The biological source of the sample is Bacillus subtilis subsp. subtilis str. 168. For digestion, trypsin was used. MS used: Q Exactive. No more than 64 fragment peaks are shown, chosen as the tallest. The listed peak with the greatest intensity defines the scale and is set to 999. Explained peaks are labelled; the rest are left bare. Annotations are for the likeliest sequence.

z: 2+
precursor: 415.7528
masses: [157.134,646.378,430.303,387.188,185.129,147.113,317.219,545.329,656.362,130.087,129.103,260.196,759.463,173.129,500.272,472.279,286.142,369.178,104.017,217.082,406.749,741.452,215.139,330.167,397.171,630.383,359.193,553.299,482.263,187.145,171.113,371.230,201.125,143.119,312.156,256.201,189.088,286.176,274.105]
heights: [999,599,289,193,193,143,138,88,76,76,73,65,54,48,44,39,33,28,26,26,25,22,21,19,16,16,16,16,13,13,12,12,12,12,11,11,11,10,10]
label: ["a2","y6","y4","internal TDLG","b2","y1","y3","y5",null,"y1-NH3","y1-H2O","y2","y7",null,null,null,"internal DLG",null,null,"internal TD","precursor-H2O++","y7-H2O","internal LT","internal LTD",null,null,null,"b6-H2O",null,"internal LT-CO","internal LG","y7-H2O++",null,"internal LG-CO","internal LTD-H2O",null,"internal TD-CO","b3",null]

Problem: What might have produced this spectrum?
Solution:
  ALTDLGIK - confident